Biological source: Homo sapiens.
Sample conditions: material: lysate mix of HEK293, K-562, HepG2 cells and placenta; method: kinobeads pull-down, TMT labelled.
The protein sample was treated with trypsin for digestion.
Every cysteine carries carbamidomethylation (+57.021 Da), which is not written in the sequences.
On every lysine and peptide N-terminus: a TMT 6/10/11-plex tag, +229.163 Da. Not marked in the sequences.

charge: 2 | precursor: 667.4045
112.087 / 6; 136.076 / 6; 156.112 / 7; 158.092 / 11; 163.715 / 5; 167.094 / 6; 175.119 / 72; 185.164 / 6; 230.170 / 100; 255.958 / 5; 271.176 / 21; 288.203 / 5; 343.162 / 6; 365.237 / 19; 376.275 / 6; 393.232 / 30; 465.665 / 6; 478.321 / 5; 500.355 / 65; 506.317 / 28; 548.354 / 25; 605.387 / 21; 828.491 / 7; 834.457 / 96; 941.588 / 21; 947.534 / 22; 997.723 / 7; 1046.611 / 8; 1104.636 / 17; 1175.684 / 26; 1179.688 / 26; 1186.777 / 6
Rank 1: YLVNDLVLR
How sure: confident
PTMs: only the fixed ones | Calculated mass: 1332.7968 Da | Share of listed intensity explained: 79% | Bonds covered: 7 of 8 | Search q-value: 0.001 | Protein match: Cholesterol side-chain cleavage enzyme, mitochondrial (CYP11A1, P05108) | Taxon: Homo sapiens | Order taken from the database: N4-D5
Assignments:
ion	m/z
y1	175.119
y2	288.203
y4	500.355
y7	828.491
y8	941.588
b1	393.232
b2	506.317
b3	605.387
b5	834.457
b6	947.534
b7	1046.611
y1-NH3	158.092
y2-NH3	271.176
a1	365.237
a2	478.321
internal NDL	343.162
immonium R-NH3	112.087
immonium Y	136.076
cleaved tag	230.170